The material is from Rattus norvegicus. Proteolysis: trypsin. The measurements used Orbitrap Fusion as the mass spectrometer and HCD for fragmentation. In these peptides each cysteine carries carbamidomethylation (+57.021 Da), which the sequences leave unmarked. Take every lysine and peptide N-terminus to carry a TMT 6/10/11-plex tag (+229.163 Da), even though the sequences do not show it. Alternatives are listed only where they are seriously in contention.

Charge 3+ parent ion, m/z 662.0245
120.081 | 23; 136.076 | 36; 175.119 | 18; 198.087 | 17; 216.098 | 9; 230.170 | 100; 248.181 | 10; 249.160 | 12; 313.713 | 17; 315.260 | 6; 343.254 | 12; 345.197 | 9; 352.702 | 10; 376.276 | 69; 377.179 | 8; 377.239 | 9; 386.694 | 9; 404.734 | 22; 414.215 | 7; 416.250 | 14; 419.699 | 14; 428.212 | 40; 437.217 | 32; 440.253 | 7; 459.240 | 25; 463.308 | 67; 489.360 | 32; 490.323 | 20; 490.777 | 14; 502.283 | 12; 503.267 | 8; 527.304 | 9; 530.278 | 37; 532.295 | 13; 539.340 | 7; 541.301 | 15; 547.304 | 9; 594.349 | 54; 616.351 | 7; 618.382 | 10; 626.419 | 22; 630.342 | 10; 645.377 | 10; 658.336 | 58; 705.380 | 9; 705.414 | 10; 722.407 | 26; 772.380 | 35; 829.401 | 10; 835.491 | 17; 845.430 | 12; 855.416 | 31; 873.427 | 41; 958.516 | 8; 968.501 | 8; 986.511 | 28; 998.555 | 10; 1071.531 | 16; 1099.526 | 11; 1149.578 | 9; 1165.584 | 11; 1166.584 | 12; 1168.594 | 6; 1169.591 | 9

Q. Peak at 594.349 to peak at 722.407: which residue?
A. Observed difference: 128.058. Matching residue: glutamine (Q). Residue mass: 128.059.

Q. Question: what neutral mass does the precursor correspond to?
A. Neutral mass = 3 × (m/z − 1.00728) = 1983.052 Da.

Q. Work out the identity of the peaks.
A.
mz,ion
136.076,immonium Y
198.087,int. NT-H2O
216.098,int. NT
230.170,whole tag
345.197,b1
352.702,y4-H2O++
376.276,y1
459.240,b2
463.308,y2
490.777,y6-H2O++
502.283,a3
530.278,b3
594.349,y3
630.342,a4
658.336,b4
705.380,y4-NH3
722.407,y4
772.380,b5
835.491,y5
845.430,a6
855.416,b6-H2O
873.427,b6
958.516,a7
968.501,b7-H2O
986.511,b7
998.555,y6
1149.578,b8

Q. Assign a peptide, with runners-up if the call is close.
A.
#1 DNAQNTLYLQMSK, probability 0.99

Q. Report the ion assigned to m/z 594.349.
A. m/z 594.349 is identified as y3, representing the last 3 residues (MSK), charge 1+.

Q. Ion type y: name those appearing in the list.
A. y1, y2, y3, y4, y5 and y6.